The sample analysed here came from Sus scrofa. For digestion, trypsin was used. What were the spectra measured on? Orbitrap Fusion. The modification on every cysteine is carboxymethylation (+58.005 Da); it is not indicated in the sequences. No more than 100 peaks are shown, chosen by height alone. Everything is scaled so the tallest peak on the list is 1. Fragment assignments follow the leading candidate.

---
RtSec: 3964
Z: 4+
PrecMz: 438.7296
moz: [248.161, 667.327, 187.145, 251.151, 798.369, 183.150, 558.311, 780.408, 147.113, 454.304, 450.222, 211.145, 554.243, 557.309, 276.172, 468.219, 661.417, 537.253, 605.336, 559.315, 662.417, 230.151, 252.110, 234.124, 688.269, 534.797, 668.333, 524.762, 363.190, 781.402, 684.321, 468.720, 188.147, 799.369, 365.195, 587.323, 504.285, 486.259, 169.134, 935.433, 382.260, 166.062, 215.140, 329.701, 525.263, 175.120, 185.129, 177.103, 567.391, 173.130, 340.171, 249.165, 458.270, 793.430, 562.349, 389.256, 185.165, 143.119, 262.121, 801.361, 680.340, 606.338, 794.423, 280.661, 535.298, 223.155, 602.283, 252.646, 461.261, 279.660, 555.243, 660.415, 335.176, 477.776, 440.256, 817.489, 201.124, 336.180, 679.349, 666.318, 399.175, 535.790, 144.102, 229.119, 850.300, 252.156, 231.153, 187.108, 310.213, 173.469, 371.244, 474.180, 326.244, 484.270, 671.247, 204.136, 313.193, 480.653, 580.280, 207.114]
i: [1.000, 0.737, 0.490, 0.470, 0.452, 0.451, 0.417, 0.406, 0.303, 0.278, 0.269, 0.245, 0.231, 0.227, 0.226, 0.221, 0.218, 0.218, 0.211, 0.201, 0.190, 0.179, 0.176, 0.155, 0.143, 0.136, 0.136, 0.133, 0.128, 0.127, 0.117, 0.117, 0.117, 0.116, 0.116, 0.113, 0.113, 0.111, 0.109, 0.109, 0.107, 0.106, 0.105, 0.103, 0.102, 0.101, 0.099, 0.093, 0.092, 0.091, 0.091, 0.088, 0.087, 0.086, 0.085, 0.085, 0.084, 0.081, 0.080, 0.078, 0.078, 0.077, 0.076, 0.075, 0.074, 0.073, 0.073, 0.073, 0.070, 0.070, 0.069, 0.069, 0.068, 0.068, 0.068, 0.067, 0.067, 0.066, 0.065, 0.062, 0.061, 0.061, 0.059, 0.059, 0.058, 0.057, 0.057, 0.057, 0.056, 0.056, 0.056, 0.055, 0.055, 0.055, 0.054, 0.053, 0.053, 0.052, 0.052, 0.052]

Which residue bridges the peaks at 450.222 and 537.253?
The spacing of 87.031 matches serine (S), whose residue mass is 87.032.

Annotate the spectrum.
mz,ion
147.11,y1
248.16,y2
363.19,y3
450.22,y4
537.25,y5
684.32,y6
798.37,y7
935.43,y8
468.22,y8(2+)
524.76,y9(2+)
276.17,b2
389.26,b3
504.29,b4
252.65,b4(2+)
605.34,b5
817.49,b7
477.78,b8(2+)
534.80,b9(2+)
230.15,y2-H2O
666.32,y6-H2O
371.24,b3-H2O
587.32,b5-H2O
365.20,internal-LHN
231.15,y2-H2O isotope
249.17,y2 isotope
468.72,y8(2+) isotope
525.26,y9(2+) isotope
535.30,b9(2+) isotope
606.34,b5 isotope
799.37,y7 isotope

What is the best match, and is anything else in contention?
#1 FKLDTVLHNFSSDTK | 0.99

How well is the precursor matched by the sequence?
The calculated m/z comes out at 438.7295, for an error of +0.2 ppm.

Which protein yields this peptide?
Nebulin isoform 3 (A0A481BBQ7), residues 402 to 416 (not unique: other genes encoding it, 20).